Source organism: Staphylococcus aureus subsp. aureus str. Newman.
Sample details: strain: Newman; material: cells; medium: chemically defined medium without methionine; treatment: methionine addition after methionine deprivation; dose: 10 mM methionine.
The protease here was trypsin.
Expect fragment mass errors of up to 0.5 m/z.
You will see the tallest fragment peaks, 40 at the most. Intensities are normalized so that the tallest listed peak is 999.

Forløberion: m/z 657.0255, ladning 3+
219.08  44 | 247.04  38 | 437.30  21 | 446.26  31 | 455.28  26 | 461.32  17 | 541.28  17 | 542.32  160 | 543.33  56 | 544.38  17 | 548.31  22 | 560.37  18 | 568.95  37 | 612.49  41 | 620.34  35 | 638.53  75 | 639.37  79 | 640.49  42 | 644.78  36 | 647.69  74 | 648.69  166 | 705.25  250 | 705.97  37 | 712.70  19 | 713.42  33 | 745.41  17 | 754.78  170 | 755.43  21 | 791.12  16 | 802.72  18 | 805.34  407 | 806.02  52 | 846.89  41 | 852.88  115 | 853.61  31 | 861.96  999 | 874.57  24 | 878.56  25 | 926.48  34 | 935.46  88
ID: VFLTVLGNDK(+8.01)EVENTFK(+8.01) [secure]
Mods: a heavy SILAC label on K10 and a heavy SILAC label on K17 | Formula: C77[13C]12H141N17[15N]4O28 | Theoretical neutral mass: 1968.0539 Da | Precursor error: +0.4 ppm | Share of listed intensity explained: 76% | Protein: Ribosome-binding factor A (rbfA, A6QGG9) | Order not fixed by the main ion series: N8-K10, V12-K17
Annotation: y6 = 745.41, y7 = 874.57, y10++ = 620.34, y11++ = 648.69, y12++ = 705.25, y13++ = 754.78, y14++ = 805.34, y15++ = 861.96, y16++ = 935.46, b2 = 247.04, b4 = 461.32, b5 = 560.37, b10++ = 548.31, y15-H2O++ = 852.88, b5-H2O = 542.32, a2 = 219.08, b5-H2O M+1 = 543.33